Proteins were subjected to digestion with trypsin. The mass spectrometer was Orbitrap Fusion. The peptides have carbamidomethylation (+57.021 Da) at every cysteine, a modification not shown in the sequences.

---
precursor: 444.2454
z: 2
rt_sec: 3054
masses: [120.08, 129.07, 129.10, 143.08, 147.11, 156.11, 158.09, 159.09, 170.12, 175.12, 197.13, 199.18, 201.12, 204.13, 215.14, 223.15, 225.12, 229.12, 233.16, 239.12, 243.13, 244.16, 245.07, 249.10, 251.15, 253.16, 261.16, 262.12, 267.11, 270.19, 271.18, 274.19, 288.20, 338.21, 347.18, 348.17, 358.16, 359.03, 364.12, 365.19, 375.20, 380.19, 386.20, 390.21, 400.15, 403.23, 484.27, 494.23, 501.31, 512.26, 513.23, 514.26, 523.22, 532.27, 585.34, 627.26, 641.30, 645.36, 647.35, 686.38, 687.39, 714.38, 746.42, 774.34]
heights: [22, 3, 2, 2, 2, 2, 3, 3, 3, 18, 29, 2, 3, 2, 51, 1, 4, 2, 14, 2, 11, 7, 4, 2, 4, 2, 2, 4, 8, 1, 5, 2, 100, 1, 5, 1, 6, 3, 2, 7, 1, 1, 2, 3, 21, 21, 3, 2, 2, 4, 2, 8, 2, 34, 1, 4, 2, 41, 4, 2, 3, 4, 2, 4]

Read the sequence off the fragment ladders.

Charge 2+ and m/z 444.2454 put the neutral mass of the precursor at 886.476 Da.

Start at 19.018 (water plus a proton) and follow the y series from the C-terminus:
y1 175.12: +156.10 = R
y2 288.20: +113.08 = L/I
y3 403.23: +115.03 = D
y4 532.27: +129.04 = E
y5 645.36: +113.09 = L/I
How far from the last y ion to MH+? 242.12 = a gap that may be E + L/I, or K + N (this step gives no order)

These singly charged ions give only part of the sequence: [gap 242.12]LEDLR. I and L are not distinguished.

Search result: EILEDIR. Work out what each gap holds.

Gap 242.12 -> EI (242.127)
The whole peptide comes to 886.476 Da, against 886.476 measured.

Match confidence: 98%
Peak labels: 158.09 -> y1-NH3+, 175.12 -> y1+, 201.12 -> int. DI-CO, 215.14 -> a2+, 225.12 -> b2-H2O+, 229.12 -> int. DI, 243.13 -> b2+, 245.07 -> int. ED, 270.19 -> y2-H2O+, 271.18 -> y2-NH3+, 288.20 -> y2+, 338.21 -> b3-H2O+, 358.16 -> int. LED, 386.20 -> y3-NH3+, 403.23 -> y3+, 514.26 -> y4-H2O+, 532.27 -> y4+, 645.36 -> y5+